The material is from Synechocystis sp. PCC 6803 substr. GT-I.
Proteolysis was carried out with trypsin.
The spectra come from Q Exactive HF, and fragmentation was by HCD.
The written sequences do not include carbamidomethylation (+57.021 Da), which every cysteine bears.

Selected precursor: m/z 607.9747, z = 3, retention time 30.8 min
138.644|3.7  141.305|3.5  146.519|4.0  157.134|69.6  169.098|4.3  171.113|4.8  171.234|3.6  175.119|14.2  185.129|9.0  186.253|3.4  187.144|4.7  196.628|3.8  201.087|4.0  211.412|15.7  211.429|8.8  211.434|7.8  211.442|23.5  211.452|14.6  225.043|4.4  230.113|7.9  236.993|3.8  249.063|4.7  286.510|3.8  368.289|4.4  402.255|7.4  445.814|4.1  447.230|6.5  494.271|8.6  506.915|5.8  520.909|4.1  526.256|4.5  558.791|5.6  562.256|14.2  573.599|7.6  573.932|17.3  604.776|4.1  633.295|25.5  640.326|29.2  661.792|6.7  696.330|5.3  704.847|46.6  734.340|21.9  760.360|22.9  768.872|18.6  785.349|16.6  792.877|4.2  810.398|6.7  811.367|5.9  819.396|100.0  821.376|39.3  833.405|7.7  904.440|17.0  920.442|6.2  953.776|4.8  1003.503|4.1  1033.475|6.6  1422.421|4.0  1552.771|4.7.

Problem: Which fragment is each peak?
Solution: 175.119 [y1], 402.255 [y3], 494.271 [y8(2+)], 558.791 [y9(2+)], 640.326 [y10(2+)], 704.847 [y11(2+)], 768.872 [y12(2+)], 819.396 [y13(2+)], 185.129 [b2], 696.330 [y11-NH3(2+)], 760.360 [y12-NH3(2+)], 810.398 [y13-H2O(2+)], 526.256 [b5-NH3], 157.134 [a2], 230.113 [internal-TQ]

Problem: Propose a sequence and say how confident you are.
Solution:
* AITQEYEQQITDARR - very high, 99%